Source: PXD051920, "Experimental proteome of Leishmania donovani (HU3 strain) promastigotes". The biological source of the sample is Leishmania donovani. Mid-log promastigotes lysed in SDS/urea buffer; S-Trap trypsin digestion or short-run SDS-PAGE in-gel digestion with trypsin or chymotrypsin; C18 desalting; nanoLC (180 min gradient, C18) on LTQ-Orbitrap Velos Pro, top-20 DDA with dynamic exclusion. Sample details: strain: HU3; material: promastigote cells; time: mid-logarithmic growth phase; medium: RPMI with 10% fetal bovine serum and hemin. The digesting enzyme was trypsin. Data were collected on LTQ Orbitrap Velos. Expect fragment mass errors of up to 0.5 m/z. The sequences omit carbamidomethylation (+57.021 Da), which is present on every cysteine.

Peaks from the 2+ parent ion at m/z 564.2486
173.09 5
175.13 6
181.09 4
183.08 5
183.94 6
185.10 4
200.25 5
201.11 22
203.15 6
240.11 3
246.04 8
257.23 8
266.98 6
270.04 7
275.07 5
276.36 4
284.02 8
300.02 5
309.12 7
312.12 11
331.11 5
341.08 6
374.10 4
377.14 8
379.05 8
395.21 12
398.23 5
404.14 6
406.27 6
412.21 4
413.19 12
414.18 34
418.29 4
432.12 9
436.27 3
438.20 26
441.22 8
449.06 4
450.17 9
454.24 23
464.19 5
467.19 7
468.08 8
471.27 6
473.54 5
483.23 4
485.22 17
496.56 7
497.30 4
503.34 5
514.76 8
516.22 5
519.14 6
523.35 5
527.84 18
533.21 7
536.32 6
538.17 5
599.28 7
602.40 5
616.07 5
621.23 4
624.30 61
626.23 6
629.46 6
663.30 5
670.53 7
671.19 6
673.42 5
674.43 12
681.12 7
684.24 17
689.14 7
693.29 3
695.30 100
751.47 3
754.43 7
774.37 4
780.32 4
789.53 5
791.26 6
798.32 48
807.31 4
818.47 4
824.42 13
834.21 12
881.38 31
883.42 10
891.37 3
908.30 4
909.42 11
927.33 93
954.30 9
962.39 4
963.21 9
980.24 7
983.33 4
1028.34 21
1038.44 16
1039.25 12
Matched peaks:
- 454.24: y4
- 684.24: y6 +DD
- 798.32: y7 +N
- 927.33: y8 +E
- 1028.34: y9 +T
- 514.76: y9^2
- 201.11: b2 +VT
- 780.32: y7-H2O
- 909.42: y8-H2O
- 183.08: b2-H2O
- 312.12: b3-H2O
- 173.09: a2
Peptide call: VTENDDGSYK (99%)
Molecular formula: C46H70N12O21
Error: +4.3 ppm
Bond coverage: 5 of 9
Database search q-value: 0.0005
Measured neutral mass: 1126.483 Da
Stretches of unproven order: G7-K10